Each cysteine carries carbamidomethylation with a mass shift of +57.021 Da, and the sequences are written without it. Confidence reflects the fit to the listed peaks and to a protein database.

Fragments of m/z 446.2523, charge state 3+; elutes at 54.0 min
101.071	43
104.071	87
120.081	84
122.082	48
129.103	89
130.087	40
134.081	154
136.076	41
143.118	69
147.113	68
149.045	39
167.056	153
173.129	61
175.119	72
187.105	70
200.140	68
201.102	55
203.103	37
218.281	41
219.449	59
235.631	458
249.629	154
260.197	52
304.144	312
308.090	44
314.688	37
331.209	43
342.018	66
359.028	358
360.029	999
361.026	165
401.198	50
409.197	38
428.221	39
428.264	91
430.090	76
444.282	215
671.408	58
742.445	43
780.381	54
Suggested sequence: RM(+15.99)PPPANLPSLK [99%]
Precursor error: +1.3 ppm | Share of listed intensity explained: 25% | Bond coverage: 9 of 11 | Neutral mass: 1335.735 Da
Fragment ions:
| m/z | ion |
|---|---|
| 129.103 | y1-18 |
| 130.087 | y1-17 |
| 147.113 | y1 |
| 201.102 | b3^2 |
| 249.629 | b4^2 |
| 260.197 | y2 |
| 304.144 | b2 |
| 401.198 | b3 |
| 444.282 | y4 |
| 671.408 | y6 |
| 742.445 | y7 |
| 780.381 | b7 |

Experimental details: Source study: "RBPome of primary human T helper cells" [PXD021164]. The sample was sourced from Homo sapiens. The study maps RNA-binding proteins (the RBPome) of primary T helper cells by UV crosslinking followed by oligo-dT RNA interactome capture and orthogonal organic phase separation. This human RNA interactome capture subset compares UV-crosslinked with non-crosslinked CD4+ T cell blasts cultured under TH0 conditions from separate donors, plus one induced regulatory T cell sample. The sample: material: CD4+ T helper cells (TH0 culture); treatment: UV crosslinking; extract: oligo-dT RNA interactome capture eluate, RNase treated. Peptides were produced with trypsin as the protease. MS instrument: Q Exactive HF | fragmentation: HCD.